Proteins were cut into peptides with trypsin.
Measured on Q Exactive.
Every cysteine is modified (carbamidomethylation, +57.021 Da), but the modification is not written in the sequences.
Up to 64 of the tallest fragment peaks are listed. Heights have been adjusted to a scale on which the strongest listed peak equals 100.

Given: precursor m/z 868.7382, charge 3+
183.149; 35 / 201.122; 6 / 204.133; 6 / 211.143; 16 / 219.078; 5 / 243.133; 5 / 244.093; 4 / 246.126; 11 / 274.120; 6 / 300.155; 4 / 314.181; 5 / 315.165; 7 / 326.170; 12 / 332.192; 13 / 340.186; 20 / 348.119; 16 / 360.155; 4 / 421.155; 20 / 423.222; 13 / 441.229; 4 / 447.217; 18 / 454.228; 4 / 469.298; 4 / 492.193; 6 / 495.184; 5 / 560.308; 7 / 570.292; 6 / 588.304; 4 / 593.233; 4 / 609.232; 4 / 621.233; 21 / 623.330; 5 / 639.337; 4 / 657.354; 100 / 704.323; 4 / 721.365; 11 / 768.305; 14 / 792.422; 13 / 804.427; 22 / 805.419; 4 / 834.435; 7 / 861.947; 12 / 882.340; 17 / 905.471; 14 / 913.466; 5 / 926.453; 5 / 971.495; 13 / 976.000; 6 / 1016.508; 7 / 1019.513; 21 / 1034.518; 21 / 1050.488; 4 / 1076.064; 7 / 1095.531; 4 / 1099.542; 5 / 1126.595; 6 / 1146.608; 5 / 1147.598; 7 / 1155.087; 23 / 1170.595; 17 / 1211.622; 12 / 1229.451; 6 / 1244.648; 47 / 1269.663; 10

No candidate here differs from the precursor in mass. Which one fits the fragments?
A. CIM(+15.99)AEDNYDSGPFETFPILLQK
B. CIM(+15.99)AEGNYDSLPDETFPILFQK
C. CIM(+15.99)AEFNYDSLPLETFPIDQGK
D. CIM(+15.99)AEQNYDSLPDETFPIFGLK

Select C (CIM(+15.99)AEFNYDSLPLETFPIDQGK). Count the b and y ions that match: 4 for A, 4 for B, 16 for C and 4 for D.

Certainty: 99%
Matched peaks:
| m/z | ion |
|---|---|
| 204.13 | y2 |
| 332.19 | y3 |
| 447.22 | y4 |
| 560.31 | y5 |
| 657.35 | y6 |
| 804.43 | y7 |
| 905.47 | y8 |
| 1034.52 | y9 |
| 1147.60 | y10 |
| 1244.65 | y11 |
| 274.12 | b2 |
| 421.16 | b3 |
| 492.19 | b4 |
| 621.23 | b5 |
| 768.31 | b6 |
| 882.34 | b7 |
| 314.18 | y3-18 |
| 315.17 | y3-17 |
| 639.34 | y6-18 |
| 1016.51 | y9-18 |
| 1229.45 | b10-18 |
| 246.13 | a2 |
| 183.15 | LP-28 internal |
| 201.12 | SL internal |
| 211.14 | LP internal |
| 219.08 | M(+15.99)A internal |
| 243.13 | LE internal |
| 244.09 | DQ internal |
| 326.17 | PID internal |
| 340.19 | PLE internal |
| 348.12 | M(+15.99)AE internal |
| 454.23 | PIDQ internal |
| 588.30 | PLETF internal |